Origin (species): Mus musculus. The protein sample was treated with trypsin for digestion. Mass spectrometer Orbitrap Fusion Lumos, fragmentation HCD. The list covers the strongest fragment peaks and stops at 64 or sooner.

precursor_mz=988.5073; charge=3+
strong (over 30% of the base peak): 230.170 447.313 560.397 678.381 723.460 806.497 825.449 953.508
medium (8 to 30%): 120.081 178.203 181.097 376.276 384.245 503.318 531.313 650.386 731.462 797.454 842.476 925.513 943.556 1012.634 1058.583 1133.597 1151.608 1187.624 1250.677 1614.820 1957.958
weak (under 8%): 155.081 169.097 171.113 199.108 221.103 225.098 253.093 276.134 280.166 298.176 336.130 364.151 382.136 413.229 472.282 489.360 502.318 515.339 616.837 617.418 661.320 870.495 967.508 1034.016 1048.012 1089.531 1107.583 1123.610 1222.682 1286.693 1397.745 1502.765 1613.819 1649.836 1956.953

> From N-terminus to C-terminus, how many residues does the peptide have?
21 residues in total.

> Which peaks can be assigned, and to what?
ion	m/z
y1	376.28
y2	447.31
y3	560.40
y4	723.46
y5	870.50
b2	384.25
b3	531.31
b4	678.38
b5	825.45
b6	953.51
b8	1151.61
b9	1250.68
b10	1397.75
b12	1613.82
b15	1956.95
y5-CH4SO	806.50
y6-CH4SO	943.56
y7-CH4SO	1058.58
y8-CH4SO	1187.62
y9-CH4SO	1286.69
y11-CH4SO	1502.77
y12-CH4SO	1649.84
b8-H2O	1133.60
a3	503.32
a4	650.39
a5	797.45
a6	925.51
a8	1123.61
a9	1222.68
internal-PT-CO	171.11
internal-PT-H2O	181.10
internal-PT	199.11
internal-DH-CO	225.10
internal-DH	253.09
internal-FQ	276.13
internal-PTV-H2O	280.17
internal-PTV	298.18
internal-FTD	364.15
internal-EDH	382.14
internal-PTVFTD	661.32
Imm-F	120.08
whole tag	230.17
b12 13C	1614.82
b15 13C	1957.96

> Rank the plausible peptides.
(+229.16)-PGFFFQPTVFTDVEDHM(+15.99)YIAK(+229.16)
Confidence: high, 99%